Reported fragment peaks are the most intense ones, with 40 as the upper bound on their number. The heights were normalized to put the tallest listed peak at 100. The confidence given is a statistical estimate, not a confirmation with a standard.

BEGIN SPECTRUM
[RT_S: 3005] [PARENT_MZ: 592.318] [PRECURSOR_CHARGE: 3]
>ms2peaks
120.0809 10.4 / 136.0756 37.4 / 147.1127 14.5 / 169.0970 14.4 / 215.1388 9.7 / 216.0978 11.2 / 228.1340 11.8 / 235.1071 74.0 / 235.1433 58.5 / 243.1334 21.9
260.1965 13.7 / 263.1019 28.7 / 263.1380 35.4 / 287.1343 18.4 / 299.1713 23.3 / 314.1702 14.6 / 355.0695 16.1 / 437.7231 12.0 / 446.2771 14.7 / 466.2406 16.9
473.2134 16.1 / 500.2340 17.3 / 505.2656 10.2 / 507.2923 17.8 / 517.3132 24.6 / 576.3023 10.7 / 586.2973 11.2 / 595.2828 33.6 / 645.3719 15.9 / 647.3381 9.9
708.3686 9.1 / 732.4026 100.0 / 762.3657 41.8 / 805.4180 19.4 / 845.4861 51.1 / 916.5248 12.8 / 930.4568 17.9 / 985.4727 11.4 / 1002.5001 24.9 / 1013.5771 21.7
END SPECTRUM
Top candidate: YVLQ(deam)AADPAISQAWIK 99%
Modified residues: deamidation on Q4
Calculated monoisotopic mass: 1773.9301 Da
Backbone bonds with an ion: 13 of 15
Source protein: Rho guanine nucleotide exchange factor 25 (ARHGEF25, Q86VW2)
Protein positions: 444-459
Order taken from the database: Y1-V2, L3-Q4
Identified fragments:
ion	m/z
Imm-Y	136.0756
y1	147.1127
internal PA	169.0970
internal LQ(deam)-CO	215.1388
internal SQ	216.0978
a2	235.1433
internal LQ(deam)	243.1334
y2	260.1965
b2	263.1380
internal SQA	287.1343
internal LQ(deam)A	314.1702
y3	446.2771
internal SQAW	473.2134
b4	505.2656
y9^2+	507.2923
y4	517.3132
b5	576.3023
y5	645.3719
b6	647.3381
y6	732.4026
b7	762.3657
y7	845.4861
y8	916.5248
b9	930.4568
y9	1013.5771

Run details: Species of origin: Homo sapiens. The digestion used trypsin. These are HCD spectra.